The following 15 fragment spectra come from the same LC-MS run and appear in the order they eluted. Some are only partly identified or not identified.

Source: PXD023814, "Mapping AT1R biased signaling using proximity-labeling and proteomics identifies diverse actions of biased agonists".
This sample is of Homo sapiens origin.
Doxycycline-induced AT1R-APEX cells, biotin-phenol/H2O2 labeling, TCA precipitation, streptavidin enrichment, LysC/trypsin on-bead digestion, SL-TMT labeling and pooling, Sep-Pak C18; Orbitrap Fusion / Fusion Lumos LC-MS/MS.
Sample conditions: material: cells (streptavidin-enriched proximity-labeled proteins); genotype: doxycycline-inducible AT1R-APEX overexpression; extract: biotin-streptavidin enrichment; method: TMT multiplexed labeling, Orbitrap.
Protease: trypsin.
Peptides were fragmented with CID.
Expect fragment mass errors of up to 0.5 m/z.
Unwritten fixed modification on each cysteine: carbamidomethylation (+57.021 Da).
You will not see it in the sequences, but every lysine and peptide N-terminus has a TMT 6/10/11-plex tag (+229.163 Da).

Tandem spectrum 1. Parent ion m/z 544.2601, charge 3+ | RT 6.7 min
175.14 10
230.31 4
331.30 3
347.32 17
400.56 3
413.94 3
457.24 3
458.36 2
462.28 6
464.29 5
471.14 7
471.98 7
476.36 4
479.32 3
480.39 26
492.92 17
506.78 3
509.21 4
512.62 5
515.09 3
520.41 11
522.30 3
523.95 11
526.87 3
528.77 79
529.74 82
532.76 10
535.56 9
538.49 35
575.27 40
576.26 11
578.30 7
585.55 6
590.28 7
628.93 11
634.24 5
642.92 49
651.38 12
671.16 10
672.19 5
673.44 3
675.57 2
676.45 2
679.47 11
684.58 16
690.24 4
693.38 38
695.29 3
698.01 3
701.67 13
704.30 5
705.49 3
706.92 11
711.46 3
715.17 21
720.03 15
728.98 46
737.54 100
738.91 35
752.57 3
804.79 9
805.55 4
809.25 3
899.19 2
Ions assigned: 175.14 y1 +R; 347.32 y3 +TA; 476.36 y4 +E; 575.27 y5 +V; 413.94 y7^2+ +ND[Cation:Na]; 464.29 y8^2+ +T; 331.30 b1 +T; 462.28 b2 +M; 590.28 b3 +Q; 704.30 b4 +N; 528.77 b7^2+ +TND[Cation:Na]; 578.30 b8^2+ +V; 642.92 b9^2+ +E; 693.38 b10^2+ +T; 728.98 b11^2+ +A; 684.58 b10-H2O^2+; 720.03 b11-H2O^2+; 538.49 precursor-H2O^3+; 576.26 y5 M+1
Possible peptides:
* TMQNTNDVETAR and a sodium ion in place of a proton (+21.982 Da), position not fixed by the fragments: 40%

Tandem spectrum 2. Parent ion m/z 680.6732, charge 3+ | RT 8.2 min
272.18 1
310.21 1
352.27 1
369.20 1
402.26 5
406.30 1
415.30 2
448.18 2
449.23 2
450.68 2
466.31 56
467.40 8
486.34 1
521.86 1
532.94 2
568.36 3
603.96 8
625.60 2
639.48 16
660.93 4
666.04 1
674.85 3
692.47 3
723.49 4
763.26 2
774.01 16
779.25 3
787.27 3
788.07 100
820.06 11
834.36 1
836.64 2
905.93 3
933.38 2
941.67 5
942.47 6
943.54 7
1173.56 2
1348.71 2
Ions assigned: no assignments
Possible peptides: unknown

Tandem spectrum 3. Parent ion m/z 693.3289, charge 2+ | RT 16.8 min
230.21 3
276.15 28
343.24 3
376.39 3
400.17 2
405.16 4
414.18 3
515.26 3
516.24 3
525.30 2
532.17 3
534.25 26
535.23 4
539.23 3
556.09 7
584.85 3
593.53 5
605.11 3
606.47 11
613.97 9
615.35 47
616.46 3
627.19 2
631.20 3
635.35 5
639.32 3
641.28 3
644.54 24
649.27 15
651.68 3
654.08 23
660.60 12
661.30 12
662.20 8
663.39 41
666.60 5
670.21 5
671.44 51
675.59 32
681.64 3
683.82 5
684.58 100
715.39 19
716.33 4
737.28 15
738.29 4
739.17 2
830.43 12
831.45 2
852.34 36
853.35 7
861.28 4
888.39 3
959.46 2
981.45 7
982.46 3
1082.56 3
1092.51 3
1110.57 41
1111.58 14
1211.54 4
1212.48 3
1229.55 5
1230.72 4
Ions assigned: 276.15 y2 +TR; 405.16 y3 +E; 534.25 y4 +E; 671.44 y5 +D[Cation:Na]; 343.24 b1 +I; 414.18 b2 +A; 715.39 b4 +WD; 852.34 b5 +D[Cation:Na]; 981.45 b6 +E; 1110.57 b7 +E; 1211.54 b8 +T; 1092.51 b7-H2O; 684.58 precursor-H2O^2+; 535.23 y4 M+1; 716.33 b4 M+1; 853.35 b5 M+1; 982.46 b6 M+1; 1111.58 b7 M+1; 1212.48 b8 M+1
Possible peptides:
* IAWDDEETR + a sodium ion in place of a proton (+21.982 Da) (site open): 90%

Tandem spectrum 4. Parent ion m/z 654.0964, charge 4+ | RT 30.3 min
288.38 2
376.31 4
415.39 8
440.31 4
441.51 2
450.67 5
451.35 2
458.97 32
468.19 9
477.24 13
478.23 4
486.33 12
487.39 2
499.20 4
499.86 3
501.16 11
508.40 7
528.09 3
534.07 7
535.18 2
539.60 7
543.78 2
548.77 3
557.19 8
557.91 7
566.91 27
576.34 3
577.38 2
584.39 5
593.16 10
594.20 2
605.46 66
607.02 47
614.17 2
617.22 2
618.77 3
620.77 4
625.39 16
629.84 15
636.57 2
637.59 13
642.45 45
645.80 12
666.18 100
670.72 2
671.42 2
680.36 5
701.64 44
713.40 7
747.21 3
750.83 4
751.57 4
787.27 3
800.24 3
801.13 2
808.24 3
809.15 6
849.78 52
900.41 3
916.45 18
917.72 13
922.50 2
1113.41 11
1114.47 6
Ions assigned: 376.31 y1 +K; 477.24 y2 +T; 576.34 y3 +V; 916.45 y6 +PNE; 458.97 y6^2+; 637.59 y7^2+ +K; 666.18 y8^2+ +G; 701.64 y9^2+ +A; 468.19 y9^3+; 750.83 y10^2+ +V; 501.16 y10^3+; 617.22 b3 +EEE; 1113.41 b7; 607.02 b8^2+ +V; 642.45 b9^2+ +A; 670.72 b10^2+ +G; 849.78 b11^2+ +K; 787.27 b5-H3PO4; 900.41 b6-H3PO4; 557.91 b8-H3PO4^2+; 593.16 b9-H3PO4^2+; 629.84 precursor-H3PO4^4+; 478.23 y2 M+1
Possible peptides:
* EEETS[Phospho]IDVAGKPNEVTK: 75%
* EEET[Phospho]SIDVAGKPNEVTK: 20%

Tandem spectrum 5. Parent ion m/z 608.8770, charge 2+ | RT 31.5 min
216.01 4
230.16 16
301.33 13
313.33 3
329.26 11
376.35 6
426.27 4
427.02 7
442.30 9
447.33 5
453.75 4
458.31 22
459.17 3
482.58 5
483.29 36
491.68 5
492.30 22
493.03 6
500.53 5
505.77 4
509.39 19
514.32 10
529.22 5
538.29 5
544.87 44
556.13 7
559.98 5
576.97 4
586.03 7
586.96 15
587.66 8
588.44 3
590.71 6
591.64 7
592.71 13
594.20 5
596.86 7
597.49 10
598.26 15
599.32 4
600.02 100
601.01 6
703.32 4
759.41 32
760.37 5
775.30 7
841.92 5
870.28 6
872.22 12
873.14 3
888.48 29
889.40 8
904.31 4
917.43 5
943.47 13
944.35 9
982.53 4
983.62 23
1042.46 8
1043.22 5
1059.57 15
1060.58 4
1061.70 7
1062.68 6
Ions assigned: 458.31 y4; 775.30 y7 +STE; 888.48 y8 +L; 329.26 b1 +V; 442.30 b2 +L; 529.22 b3 +S; 759.41 b5 +TE; 943.47 b7 +LA; 1042.46 b8 +V; 301.33 a1; 600.02 precursor-H2O^2+; 459.17 y4 M+1; 760.37 b5 M+1; 889.40 y8 M+1; 944.35 b7 M+1
Possible peptides:
* VLSTELAVR: 99%
Explained intensity: 39%
Order taken from the database: T4-E5, L6-A7

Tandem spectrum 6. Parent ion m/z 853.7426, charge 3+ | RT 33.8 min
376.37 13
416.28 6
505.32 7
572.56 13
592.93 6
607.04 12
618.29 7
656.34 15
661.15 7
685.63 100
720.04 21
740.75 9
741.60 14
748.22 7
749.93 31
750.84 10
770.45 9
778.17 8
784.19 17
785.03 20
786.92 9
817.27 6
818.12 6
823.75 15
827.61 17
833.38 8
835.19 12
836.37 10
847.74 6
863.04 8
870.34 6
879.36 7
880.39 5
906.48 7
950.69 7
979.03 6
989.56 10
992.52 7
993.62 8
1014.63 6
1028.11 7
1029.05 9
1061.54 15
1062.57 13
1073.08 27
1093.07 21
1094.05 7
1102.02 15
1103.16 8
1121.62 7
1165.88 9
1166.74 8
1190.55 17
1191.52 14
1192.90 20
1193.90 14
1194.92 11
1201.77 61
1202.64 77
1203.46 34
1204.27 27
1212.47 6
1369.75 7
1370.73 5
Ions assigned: no assignments
Possible peptides: no peptide assigned

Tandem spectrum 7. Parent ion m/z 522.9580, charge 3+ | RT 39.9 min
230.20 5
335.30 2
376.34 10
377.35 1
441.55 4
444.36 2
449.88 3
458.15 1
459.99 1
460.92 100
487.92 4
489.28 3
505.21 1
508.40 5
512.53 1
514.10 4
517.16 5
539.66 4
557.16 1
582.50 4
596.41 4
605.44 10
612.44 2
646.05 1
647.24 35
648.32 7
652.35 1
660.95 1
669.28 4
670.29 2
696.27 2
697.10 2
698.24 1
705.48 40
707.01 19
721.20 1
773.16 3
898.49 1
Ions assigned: 489.28 y2 +LK; 669.28 b4; 539.66 b7^2+ +FVY; 596.41 b8^2+ +L; 376.34 y1 or y4^2+; 517.16 precursor-H2O^3+; 670.29 b4 M+1
Possible peptides:
* NTSDFVYLK and a sodium ion in place of a proton (+21.982 Da), position not fixed by the fragments: 40%

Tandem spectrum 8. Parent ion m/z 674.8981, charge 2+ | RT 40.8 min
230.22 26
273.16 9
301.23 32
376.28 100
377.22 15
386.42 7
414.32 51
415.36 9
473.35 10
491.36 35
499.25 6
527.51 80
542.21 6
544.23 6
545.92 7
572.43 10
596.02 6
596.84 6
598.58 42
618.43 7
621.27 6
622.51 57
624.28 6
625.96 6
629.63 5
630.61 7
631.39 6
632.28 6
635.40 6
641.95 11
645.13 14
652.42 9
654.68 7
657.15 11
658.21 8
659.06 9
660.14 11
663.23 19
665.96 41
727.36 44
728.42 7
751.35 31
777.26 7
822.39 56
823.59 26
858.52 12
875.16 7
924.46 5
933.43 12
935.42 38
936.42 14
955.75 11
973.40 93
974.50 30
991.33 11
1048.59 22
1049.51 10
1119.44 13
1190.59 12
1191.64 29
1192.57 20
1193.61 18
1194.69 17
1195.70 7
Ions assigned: 376.28 y1 +K; 491.36 y2 +D; 622.51 y3 +M; 751.35 y4 +E; 822.39 y5 +A; 935.42 y6 +L; 1048.59 y7 +L; 301.23 b1 +A; 414.32 b2 +L; 527.51 b3 +L; 598.58 b4 +A; 727.36 b5 +E; 858.52 b6 +M; 973.40 b7 +D; 473.35 y2-H2O; 273.16 a1; 386.42 a2; 499.25 a3; 665.96 precursor-H2O^2+; 377.22 y1 M+1; 415.36 b2 M+1; 728.42 b5 M+1; 823.59 y5 M+1; 936.42 y6 M+1; 974.50 b7 M+1; 1049.51 y7 M+1
Possible peptides:
* ALLAEMDK: 99%
Explained intensity: 69%
Order taken from the database: none

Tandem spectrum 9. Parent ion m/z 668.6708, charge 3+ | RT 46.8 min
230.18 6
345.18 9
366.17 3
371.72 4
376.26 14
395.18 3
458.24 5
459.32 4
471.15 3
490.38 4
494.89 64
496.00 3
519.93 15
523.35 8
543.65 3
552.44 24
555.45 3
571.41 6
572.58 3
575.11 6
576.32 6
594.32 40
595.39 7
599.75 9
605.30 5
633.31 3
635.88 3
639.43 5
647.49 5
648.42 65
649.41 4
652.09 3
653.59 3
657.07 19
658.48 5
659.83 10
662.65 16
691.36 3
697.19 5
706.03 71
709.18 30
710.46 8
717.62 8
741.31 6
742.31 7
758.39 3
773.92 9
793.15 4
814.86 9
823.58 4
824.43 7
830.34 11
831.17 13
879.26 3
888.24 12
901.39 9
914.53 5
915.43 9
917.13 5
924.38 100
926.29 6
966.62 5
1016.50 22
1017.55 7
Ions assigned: no assignments
Possible peptides: no confident match

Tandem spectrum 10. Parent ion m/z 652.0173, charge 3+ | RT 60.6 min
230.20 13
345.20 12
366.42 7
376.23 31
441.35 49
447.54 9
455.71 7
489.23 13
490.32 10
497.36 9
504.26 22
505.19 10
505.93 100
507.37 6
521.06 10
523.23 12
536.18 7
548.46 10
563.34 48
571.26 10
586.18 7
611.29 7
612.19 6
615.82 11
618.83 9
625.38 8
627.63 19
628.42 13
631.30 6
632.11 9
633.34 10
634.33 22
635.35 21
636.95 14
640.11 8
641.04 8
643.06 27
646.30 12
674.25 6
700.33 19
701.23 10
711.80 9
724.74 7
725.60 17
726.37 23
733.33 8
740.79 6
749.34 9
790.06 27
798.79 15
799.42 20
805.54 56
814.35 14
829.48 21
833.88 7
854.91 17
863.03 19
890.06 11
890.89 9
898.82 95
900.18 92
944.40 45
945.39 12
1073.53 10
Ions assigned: no assignments
Possible peptides: no confident match

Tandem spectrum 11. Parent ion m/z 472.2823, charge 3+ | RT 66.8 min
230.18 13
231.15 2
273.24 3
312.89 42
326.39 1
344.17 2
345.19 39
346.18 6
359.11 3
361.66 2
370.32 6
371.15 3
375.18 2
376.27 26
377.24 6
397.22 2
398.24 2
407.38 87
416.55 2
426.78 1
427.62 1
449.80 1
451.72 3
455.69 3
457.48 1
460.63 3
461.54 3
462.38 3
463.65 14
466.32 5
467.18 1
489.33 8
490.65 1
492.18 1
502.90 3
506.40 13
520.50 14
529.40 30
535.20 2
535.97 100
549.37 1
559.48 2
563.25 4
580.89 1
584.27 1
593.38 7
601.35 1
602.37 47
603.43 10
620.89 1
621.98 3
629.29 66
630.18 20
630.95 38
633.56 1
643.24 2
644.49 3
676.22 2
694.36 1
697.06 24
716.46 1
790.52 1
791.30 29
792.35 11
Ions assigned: 376.27 y1 +K; 489.33 y2 +I; 602.37 y3 +I; 370.32 y4^2+ +D[Cation:Na]; 535.97 y7^2+ +FAI; 345.19 b1 +D; 563.25 b3 +FA; 407.38 b5^2+ +ID[Cation:Na]; 463.65 b6^2+ +I; 520.50 b7^2+ +I; 535.20 a3; 377.24 y1 M+1; 603.43 y3 M+1
Possible peptides:
* DFAIDIIK + a sodium ion in place of a proton (+21.982 Da) (site open): 90%

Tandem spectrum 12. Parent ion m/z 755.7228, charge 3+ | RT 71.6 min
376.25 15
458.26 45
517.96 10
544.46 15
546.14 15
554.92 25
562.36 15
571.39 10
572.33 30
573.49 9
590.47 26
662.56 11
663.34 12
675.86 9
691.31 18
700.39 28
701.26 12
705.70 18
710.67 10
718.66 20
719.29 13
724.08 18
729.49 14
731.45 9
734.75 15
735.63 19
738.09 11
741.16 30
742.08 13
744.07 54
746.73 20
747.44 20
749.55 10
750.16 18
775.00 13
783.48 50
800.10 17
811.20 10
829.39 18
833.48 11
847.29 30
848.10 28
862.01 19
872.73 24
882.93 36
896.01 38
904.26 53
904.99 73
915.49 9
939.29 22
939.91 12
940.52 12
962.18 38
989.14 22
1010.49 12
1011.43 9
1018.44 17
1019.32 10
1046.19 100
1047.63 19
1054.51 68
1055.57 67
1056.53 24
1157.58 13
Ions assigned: 572.33 y5; 829.39 y7 +QE; 675.86 y11^2+; 783.48 y13^2+ +NT; 904.26 y15^2+ +LE; 962.18 y16^2+ +D; 458.26 b2 +ID; 571.39 b3 +L; 700.39 b4 +E; 915.49 b6 +NT; 590.47 b8^2+ +LE[Cation:Na]; 847.29 b12^2+; 882.93 b13^2+ +A; 989.14 b15^2+ +LV; 1046.19 b16^2+ +N; 1010.49 b7-H2O; 573.49 y5 M+1; 1011.43 b7-H2O M+1
Possible peptides:
* IDLENTLEQEQEALVNR and a sodium ion in place of a proton (+21.982 Da), position not fixed by the fragments: 90%

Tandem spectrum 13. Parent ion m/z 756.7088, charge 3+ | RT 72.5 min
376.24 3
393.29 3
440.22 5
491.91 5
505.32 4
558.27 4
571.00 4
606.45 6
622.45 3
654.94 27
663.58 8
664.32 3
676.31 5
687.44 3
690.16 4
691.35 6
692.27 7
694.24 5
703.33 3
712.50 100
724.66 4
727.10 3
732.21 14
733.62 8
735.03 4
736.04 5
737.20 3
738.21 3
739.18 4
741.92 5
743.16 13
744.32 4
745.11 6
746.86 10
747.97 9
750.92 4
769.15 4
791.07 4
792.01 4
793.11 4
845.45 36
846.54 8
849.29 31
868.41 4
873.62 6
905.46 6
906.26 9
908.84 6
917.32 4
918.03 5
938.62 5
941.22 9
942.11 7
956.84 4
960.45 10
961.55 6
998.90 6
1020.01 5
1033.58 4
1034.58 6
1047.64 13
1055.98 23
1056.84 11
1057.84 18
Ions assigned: 732.21 y6; 845.45 y7 +I; 960.45 y8 +D; 393.29 b1 +Y; 694.24 b4 +MIG; 654.94 b10^2+; 712.50 b11^2+ +D; 1047.64 b17^2+; 676.31 b4-H2O; 846.54 y7 M+1; 961.55 y8 M+1
Possible peptides:
* YMIGVTYGGDDIPLSPYR plus a sodium ion in place of a proton (+21.982 Da), site not determined: 40%

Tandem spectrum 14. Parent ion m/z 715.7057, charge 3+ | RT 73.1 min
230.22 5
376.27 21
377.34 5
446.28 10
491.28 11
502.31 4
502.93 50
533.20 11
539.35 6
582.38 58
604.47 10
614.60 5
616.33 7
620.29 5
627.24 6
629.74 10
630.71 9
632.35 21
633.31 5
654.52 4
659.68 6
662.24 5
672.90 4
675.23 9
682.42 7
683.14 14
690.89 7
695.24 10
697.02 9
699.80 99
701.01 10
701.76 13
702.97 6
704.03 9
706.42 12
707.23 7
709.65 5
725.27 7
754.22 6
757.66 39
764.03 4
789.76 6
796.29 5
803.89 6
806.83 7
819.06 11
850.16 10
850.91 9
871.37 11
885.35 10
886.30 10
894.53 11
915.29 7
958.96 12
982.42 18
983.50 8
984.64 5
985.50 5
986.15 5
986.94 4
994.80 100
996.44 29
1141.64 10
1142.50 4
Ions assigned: 376.27 y1 +K; 539.35 y2 +Y; 725.27 y3 +W; 982.42 y5 +WA; 757.66 y10^2+; 806.83 y11^2+ +V; 850.91 y12^2+ +S; 446.28 b2 +SE; 533.20 b3 +S; 632.35 b4 +V; 582.38 b9^2+; 675.23 b10^2+ +W; 803.89 b12^2+ +AW; 885.35 b13^2+ +Y; 699.80 y9-H2O^2+; 701.76 b11-H2O^2+; 377.34 y1 M+1; 633.31 b4 M+1; 983.50 y5 M+1
Possible peptides:
* SESVPPVTDWAWYK plus a sodium ion in place of a proton (+21.982 Da), site not determined: 90%

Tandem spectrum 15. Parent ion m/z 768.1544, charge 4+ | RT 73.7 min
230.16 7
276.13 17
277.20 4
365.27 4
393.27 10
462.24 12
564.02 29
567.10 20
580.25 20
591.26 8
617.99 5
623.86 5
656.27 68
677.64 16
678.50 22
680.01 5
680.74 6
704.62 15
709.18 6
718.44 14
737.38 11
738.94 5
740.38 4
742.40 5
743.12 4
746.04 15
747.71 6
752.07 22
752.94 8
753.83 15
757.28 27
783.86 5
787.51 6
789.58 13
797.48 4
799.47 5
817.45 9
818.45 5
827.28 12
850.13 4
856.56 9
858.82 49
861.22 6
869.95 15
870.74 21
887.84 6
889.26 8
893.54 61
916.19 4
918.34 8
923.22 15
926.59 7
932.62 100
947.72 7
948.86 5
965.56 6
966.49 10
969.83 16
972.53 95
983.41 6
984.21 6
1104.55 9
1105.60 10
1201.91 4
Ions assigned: 276.13 y2 +TR; 462.24 y4 +GE; 591.26 y5 +E; 817.45 y7 +LL; 918.34 y8 +T; 1104.55 y9 +W; 856.56 y14^2+; 969.83 y16^2+ +PE; 893.54 y21^3+; 393.27 b1 +Y; 567.10 b6^2+; 680.01 b8^2+ +PE; 737.38 b9^2+ +N; 869.95 b11^2+ +QD[Cation:Na]; 365.27 a1; 656.27 b4-H2O or b13^3+; 818.45 y7 M+1
Possible peptides:
* YPALTKPENQDIDWTLLEGETR plus a sodium ion in place of a proton (+21.982 Da), site not determined: 90%